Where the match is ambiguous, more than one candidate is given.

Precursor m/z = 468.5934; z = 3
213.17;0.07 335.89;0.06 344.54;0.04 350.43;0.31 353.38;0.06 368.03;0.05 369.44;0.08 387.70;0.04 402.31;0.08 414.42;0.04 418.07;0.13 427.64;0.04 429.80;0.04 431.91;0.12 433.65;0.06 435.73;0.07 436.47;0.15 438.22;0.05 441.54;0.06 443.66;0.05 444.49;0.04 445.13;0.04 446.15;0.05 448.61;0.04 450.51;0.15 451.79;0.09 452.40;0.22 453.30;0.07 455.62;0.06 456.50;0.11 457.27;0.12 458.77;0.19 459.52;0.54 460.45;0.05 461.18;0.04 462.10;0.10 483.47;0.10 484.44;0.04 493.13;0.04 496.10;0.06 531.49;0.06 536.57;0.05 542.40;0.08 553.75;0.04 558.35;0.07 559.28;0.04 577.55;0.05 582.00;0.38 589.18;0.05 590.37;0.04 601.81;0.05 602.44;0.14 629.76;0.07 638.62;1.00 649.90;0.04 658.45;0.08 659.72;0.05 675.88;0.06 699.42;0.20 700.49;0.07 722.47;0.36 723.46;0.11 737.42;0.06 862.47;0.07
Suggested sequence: KLGDKYPAELNR, probability 99%
Formula: C62H102N18O19; Monoisotopic mass: 1402.7569 Da; Mass error: +1.1 ppm; Backbone bonds with an ion: 8 of 11; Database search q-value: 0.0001; Observed mass: 1402.758 Da; Residues the ladder does not order: A8-E9, L10-R12
Peak assignments: 350.43 (y6^2), 353.38 (b6^2), 369.44 (y9^3), 402.31 (y3), 414.42 (b4), 431.91 (y7^2), 542.40 (b5), 582.00 (y10^2), 602.44 (y5), 638.62 (y11^2), 699.42 (y6), 700.49 (y6 iso1), 862.47 (y7)

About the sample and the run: Species listed for the study: Bathymodiolus thermophilus and Bathymodiolus azoricus. Sample details: material: gill tissue. The peptides come from proteins digested with trypsin. Fragment m/z values are accurate only to about 0.5.